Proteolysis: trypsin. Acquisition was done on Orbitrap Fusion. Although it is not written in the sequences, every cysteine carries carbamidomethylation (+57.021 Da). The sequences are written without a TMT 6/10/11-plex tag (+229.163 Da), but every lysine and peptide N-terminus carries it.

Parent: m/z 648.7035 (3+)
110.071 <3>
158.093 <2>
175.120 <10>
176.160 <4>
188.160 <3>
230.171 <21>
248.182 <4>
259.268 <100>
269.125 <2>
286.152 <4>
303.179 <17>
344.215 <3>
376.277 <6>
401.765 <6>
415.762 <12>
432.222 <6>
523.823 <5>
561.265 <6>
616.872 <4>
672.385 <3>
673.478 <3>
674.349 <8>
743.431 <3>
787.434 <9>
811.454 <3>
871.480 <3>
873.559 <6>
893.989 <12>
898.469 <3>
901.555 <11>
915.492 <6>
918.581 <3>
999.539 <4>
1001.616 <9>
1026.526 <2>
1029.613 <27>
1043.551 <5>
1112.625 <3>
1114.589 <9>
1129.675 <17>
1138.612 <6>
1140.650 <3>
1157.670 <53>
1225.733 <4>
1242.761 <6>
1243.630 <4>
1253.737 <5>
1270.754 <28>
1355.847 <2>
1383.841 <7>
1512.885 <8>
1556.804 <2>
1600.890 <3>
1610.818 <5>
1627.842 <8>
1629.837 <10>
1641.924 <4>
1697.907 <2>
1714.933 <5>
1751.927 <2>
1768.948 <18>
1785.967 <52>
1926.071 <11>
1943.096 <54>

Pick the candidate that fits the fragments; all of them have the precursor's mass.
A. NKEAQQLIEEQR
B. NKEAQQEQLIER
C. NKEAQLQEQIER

A fits best.

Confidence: 99%
Fragment assignments: 158.09 y(1)-17, 175.12 y(1), 230.17 whole tag, 286.15 y(2)-17, 303.18 y(2), 344.22 b(1), 415.76 b(3)^2+, 432.22 y(3), 561.27 y(4), 673.48 a(2), 674.35 y(5), 787.43 y(6), 873.56 a(4), 898.47 y(7)-17, 901.56 b(4), 915.49 y(7), 1001.62 a(5), 1026.53 y(8)-17, 1029.61 b(5), 1043.55 y(8), 1114.59 y(9), 1129.68 a(6), 1140.65 b(6)-17, 1157.67 b(6), 1242.76 a(7), 1243.63 y(10), 1253.74 b(7)-17, 1270.75 b(7), 1355.85 a(8), 1383.84 b(8), 1512.89 b(9), 1600.89 y(11), 1641.92 b(10)